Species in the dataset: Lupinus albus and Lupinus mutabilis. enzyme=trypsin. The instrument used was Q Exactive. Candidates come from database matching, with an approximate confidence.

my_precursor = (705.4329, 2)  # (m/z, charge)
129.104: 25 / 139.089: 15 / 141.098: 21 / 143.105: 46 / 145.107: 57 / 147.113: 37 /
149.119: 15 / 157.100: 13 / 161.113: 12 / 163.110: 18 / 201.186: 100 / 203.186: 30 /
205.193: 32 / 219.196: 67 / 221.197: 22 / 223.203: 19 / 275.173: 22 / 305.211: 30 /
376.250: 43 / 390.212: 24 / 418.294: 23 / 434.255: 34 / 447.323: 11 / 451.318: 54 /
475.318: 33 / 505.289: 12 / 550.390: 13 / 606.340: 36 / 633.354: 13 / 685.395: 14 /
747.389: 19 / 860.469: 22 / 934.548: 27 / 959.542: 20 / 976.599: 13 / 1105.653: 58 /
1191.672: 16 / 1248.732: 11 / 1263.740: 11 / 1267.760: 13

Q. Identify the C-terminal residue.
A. Lysine [K].

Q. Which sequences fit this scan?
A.
- [iTRAQ8plex]-EAQNLVK[iTRAQ8plex], confident

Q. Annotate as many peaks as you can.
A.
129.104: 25 [none] / 139.089: 15 [none] / 141.098: 21 [none] / 143.105: 46 [none] / 145.107: 57 [none] / 147.113: 37 [none] /
149.119: 15 [none] / 157.100: 13 [none] / 161.113: 12 [none] / 163.110: 18 [none] / 201.186: 100 [none] / 203.186: 30 [none] /
205.193: 32 [none] / 219.196: 67 [none] / 221.197: 22 [none] / 223.203: 19 [none] / 275.173: 22 [none] / 305.211: 30 [cleaved tag] /
376.250: 43 [none] / 390.212: 24 [none] / 418.294: 23 [none] / 434.255: 34 [b(1)] / 447.323: 11 [none] / 451.318: 54 [y(1)] /
475.318: 33 [none] / 505.289: 12 [b(2)] / 550.390: 13 [y(2)] / 606.340: 36 [none] / 633.354: 13 [b(3)] / 685.395: 14 [none] /
747.389: 19 [b(4)] / 860.469: 22 [b(5)] / 934.548: 27 [none] / 959.542: 20 [b(6)] / 976.599: 13 [y(6)] / 1105.653: 58 [none] /
1191.672: 16 [none] / 1248.732: 11 [none] / 1263.740: 11 [none] / 1267.760: 13 [none]